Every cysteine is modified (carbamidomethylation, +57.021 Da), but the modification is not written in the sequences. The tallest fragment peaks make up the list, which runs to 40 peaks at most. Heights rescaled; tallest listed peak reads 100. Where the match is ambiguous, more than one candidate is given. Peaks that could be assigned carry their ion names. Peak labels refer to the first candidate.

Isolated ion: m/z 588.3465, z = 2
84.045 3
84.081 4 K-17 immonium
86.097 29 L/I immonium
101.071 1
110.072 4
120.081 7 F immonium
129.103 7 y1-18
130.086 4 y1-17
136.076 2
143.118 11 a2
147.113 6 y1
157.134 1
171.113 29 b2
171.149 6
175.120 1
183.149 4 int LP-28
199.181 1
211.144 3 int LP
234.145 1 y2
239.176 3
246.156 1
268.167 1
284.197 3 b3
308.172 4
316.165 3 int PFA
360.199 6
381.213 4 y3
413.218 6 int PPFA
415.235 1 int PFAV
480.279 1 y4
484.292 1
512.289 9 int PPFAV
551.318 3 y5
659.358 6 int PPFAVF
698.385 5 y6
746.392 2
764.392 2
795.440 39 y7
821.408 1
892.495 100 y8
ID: VALPPFAVFSK, probability 0.99
Mods: none | Monoisotopic mass: 1174.6750 Da | Matched intensity: 87% | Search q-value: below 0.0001

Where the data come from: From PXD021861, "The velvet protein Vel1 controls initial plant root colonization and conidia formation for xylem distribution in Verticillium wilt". Species of origin: Verticillium dahliae JR2. The sample: strain: JR2; material: mycelium; medium: potato dextrose medium; time: 72 h growth; extract: GFP-Trap affinity pull-down. The proteins underwent trypsin digestion. The instrument in this experiment was Q Exactive HF. Fragment peaks have been charge-reduced to 1+ wherever their charge could be determined.